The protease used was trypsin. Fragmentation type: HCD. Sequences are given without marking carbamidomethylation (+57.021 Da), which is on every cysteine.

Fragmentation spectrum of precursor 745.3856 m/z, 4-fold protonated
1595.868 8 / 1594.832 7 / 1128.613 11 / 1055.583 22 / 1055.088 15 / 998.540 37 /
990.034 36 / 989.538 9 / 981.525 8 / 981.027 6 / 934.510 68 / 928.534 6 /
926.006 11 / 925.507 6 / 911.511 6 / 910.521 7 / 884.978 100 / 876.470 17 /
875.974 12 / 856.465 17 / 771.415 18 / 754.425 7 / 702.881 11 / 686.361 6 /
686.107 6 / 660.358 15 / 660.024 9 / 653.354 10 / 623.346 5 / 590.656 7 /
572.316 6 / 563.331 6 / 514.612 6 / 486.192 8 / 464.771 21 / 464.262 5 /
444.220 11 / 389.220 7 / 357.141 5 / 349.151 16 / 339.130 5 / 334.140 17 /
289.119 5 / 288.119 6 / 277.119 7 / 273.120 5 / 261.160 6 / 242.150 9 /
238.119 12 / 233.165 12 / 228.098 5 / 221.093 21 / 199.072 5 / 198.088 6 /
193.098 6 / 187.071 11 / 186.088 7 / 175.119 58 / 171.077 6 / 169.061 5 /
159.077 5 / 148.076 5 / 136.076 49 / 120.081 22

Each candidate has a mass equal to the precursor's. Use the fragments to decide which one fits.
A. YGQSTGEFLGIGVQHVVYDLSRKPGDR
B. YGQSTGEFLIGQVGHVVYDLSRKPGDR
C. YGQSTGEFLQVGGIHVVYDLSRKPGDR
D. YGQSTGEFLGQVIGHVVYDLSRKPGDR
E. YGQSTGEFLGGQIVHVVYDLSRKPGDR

YGQSTGEFLQVGGIHVVYDLSRKPGDR (C). Matched b and y ions by option: 15 for A, 14 for B, 18 for C, 15 for D and 14 for E.

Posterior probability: 0.99
Interpreted peaks:
884.978	y16²⁺
934.510	y17²⁺
175.119	y1
136.076	Imm-Y
998.540	y18²⁺
990.034	y18-NH3²⁺
1055.583	y19²⁺ iso1
120.081	Imm-F
221.093	b2
464.771	y8²⁺
771.415	y13²⁺
876.470	y16-NH3²⁺
334.140	internal GEF
856.465	y15²⁺
349.151	b3
1055.088	y19²⁺
233.165	internal FL-CO
875.974	y16-H2O²⁺
444.220	y4
702.881	y12²⁺
187.071	internal GE
1128.613	y20²⁺
926.006	y17-NH3²⁺
653.354	y11²⁺
242.150	internal LQ
989.538	y18-H2O²⁺
389.220	internal FLQ
277.119	internal EF
186.088	internal GQ
910.521	y8-H2O
193.098	a2
514.612	y13³⁺
928.534	y8
261.160	internal FL
288.119	internal TGE
572.316	y5
925.507	y17-H2O²⁺
911.511	y8-NH3
169.061	internal GE-H2O
273.120	y2-NH3
159.077	internal TG
623.346	y17³⁺